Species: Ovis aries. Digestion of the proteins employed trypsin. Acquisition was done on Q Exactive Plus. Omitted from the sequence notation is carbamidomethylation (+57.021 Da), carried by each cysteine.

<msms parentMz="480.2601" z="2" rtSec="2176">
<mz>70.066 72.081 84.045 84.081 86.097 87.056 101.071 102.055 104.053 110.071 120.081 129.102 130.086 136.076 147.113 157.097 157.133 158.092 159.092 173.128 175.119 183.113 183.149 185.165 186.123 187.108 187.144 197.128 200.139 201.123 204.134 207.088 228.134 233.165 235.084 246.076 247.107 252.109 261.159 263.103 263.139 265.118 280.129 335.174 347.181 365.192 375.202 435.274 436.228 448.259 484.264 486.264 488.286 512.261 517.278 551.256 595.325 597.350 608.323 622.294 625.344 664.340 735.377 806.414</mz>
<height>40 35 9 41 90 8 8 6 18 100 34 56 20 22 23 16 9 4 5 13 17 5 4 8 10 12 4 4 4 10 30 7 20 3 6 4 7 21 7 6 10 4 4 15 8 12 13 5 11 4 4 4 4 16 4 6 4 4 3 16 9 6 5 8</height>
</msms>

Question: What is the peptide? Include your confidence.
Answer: HNLFLMGK (prob. 0.99)

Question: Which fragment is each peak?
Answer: 84.081 = imm. K-NH3; 86.097 = imm. L/I; 87.056 = imm. N; 104.053 = imm. M; 110.071 = imm. H; 120.081 = imm. F; 129.102 = y1-H2O; 130.086 = y1-NH3; 147.113 = y1; 186.123 = y2-H2O; 187.108 = y2-NH3; 200.139 = int NL-CO; 204.134 = y2; 228.134 = int NL; 233.165 = int LF-CO; 235.084 = b2-NH3; 252.109 = b2; 261.159 = int LF; 335.174 = y3; 347.181 = b3-H2O; 365.192 = b3; 375.202 = int NLF; 448.259 = y4; 484.264 = a4; 488.286 = int NLFL; 512.261 = b4; 595.325 = y5; 597.350 = a5; 608.323 = b5-NH3; 625.344 = b5

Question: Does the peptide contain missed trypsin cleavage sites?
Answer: No missed sites.

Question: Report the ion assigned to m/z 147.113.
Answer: m/z 147.113 = y1; the last residue (K), charge 1+.